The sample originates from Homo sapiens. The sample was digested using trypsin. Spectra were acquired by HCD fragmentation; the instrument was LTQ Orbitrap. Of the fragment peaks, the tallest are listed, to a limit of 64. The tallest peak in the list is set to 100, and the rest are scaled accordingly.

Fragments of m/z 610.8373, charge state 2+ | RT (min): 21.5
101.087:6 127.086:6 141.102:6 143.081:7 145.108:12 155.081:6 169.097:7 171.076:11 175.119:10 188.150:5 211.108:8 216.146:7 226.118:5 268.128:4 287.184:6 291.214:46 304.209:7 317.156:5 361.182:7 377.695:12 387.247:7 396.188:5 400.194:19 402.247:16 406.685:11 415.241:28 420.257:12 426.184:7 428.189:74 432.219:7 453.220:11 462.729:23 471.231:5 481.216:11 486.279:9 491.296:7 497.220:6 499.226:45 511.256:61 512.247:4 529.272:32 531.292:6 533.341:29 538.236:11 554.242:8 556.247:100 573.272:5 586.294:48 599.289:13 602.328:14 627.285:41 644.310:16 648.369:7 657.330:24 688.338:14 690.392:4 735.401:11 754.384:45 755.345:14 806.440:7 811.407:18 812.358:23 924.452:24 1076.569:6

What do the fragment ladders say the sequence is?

The precursor has m/z 610.8373 and charge 2+, which gives a neutral mass of 1219.660 Da.

From a start of water plus a proton (19.018), the y ions read from the C-terminal end:
y1 291.214: +272.196 = K(+144.10)
y2 420.257: +129.043 = E
y3 533.341: +113.084 = L/I
y4 648.369: +115.028 = D
y5 735.401: +87.032 = S
y6 806.440: +71.039 = A
Final y -> MH+: 414.23 = perhaps N + R, after taking off the terminal +144.10 (order unknown)

We read the b series from the N-terminus, starting from a proton (1.007):
b1 216.146: +215.139 = A with the terminal +144.10
b2 287.184: +71.038 = A
b3 415.241: +128.057 = Q
b4 486.279: +71.038 = A
b6 688.338: +202.059 = perhaps A + M, or D + S (order unknown)
From the last b ion to the whole peptide (MH+ - H2O): 514.32 = a stretch that the mass alone does not identify

The peptide (itraq4)-AAQASDLEK(itraq4) is the match, with a theoretical mass of 1219.665 Da. These steps cannot tell L from I.

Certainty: confident
What each peak is: 145.108: cleaved tag, 188.150: a1, 216.146: b1, 287.184: b2, 291.214: y1, 387.247: a3, 402.247: y2-H2O, 415.241: b3, 420.257: y2, 486.279: b4, 533.341: y3, 602.328: precursor-NH3++, 648.369: y4, 688.338: b6, 735.401: y5, 806.440: y6